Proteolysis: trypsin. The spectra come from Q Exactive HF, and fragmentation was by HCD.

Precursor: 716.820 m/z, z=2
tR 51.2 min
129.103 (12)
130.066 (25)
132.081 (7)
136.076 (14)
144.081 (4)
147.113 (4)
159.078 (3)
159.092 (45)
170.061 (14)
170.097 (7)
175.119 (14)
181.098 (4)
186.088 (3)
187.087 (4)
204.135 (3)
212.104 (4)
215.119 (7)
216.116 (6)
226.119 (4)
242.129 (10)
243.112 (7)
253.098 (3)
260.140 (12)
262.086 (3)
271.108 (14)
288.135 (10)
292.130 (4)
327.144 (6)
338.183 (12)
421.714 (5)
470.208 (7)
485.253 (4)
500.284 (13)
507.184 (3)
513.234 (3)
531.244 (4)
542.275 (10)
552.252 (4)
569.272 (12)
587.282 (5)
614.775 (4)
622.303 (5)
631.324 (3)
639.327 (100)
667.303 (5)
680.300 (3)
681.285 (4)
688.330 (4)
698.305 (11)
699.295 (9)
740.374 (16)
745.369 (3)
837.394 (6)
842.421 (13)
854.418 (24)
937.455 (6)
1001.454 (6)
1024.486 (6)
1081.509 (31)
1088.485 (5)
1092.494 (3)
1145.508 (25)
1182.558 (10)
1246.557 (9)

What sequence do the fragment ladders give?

Since the precursor at m/z 716.820 has charge 2+, its neutral mass is 1431.625 Da.

y series, C-terminal end first, starting from the mass of water plus a proton (19.018):
y1 175.119: +156.101 = R
y2 338.183: +163.064 = Y
y3 485.253: +147.070 = F
y4 542.275: +57.022 = G
y5 639.327: +97.052 = P
y6 740.374: +101.047 = T
y7 854.418: +114.044 = N
y8 1001.454: +147.036 = M(+15.99)
y9 1088.485: +87.031 = S
y10 1145.508: +57.023 = G
y11 1246.557: +101.049 = T
Step from the last y ion to MH+: 186.08 = W

The matching sequence is WTGSM[+15.9949]NTPGFYR, which has a calculated mass of 1431.624 Da.

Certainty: 99%
Peak identities: y5+ at 639.327, immonium W at 159.092, y10-CH4SO+ at 1081.509, y10+ at 1145.508, y7+ at 854.418, y6+ at 740.374, y1+ at 175.119, immonium Y at 136.076, y2+ at 338.183, a2+ at 260.140, y11-CH4SO+ at 1182.558, b2+ at 288.135, y4+ at 542.275, y11+ at 1246.557, y8-CH4SO+ at 937.455, y9-CH4SO+ at 1024.486, y8+ at 1001.454, y7-NH3+ at 837.394, b3-H2O+ at 327.144, y5-NH3+ at 622.303, y9+ at 1088.485, y11-H2O++ at 614.775, y3+ at 485.253, int(M[+15.9949]N) at 262.086, int(TG) at 159.078